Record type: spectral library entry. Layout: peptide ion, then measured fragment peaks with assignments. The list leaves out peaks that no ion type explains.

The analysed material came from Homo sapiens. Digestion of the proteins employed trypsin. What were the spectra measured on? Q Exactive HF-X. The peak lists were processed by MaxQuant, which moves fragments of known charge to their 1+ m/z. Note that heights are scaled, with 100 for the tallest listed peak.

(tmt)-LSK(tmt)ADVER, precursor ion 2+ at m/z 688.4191
	(102.055;2) (imm(E))
	(112.087;3) (imm(R-NH3))
	(157.109;1) (y1-H2O)
	(158.093;3) (y1-NH3)
	(175.119;27) (y1)
	(230.171;33) (cleaved tag)
	(304.162;2) (y2)
	(315.260;2) (a1)
	(343.255;3) (b1)
	(403.231;22) (y3)
	(430.286;1) (b2)
	(518.256;1) (y4)
	(679.417;2) (parent-H2O 2+)
	(787.547;1) (b3)
	(973.611;23) (b5)
	(1033.587;5) (y7)
	(1072.680;3) (b6)
	(1201.726;3) (b7)
	(1375.834;100) (parent)
Match confidence: 99%

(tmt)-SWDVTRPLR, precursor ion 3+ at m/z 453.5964
	(112.087;16) (imm(R-NH3))
	(157.109;4) (y1-H2O)
	(158.093;12) (y1-NH3)
	(159.092;35) (imm(W))
	(175.119;79) (y1)
	(183.150;9) (internal PL-CO)
	(211.145;7) (internal PL)
	(230.171;75) (cleaved tag)
	(288.205;12) (y2)
	(302.114;5) (internal WD)
	(317.203;18) (b1)
	(357.226;6) (internal VTR)
	(367.246;4) (y3-H2O)
	(368.230;18) (y3-NH3)
	(385.257;50) (y3)
	(475.288;5) (a2)
	(503.283;12) (b2)
	(524.332;14) (y4-NH3)
	(618.310;100) (b3)
	(625.380;37) (y5-NH3)
	(642.406;9) (y5)
	(717.379;9) (b4)
	(724.448;10) (y6-NH3)
	(741.475;89) (y6)
	(839.476;12) (y7-NH3)
	(974.528;8) (b6)
	(1042.582;12) (y8)
	(1358.778;55) (parent)
Match confidence: 99%